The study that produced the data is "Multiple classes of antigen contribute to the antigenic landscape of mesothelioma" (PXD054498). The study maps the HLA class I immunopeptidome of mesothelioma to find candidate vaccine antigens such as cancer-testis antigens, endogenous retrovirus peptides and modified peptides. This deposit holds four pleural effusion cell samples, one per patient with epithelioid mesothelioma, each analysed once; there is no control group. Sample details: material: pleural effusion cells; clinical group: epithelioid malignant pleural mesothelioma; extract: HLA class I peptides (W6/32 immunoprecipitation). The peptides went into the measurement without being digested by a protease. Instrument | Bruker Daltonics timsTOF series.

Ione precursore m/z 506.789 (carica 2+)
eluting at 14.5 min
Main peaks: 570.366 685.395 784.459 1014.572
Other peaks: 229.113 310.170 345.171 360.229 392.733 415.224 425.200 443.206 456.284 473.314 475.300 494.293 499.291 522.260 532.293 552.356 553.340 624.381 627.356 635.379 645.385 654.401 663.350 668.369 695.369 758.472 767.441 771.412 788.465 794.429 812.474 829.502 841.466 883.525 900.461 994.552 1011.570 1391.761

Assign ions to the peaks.
mz,ion
360.23,y(3)
473.31,y(4)
570.37,y(5)
685.40,y(6)
784.46,y(7)
392.73,y(7)++
883.53,y(8)
229.11,b(2)
443.21,b(4)
456.28,y(4)-NH3
553.34,y(5)-NH3
668.37,y(6)-NH3
310.17,b(3)-H2O
425.20,b(4)-H2O

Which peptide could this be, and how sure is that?
EVVDPLGKR (99%)

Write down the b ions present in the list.
b2 and b4.

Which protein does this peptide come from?
DENN domain-containing protein 4C (DENND4C, Q5VZ89), residues 1669 to 1677.

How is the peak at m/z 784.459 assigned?
It is y(7) at m/z 784.459: the last 7 residues (VDPLGKR), charge 1+.

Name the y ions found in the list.
y3, y4, y5, y6, y7 and y8.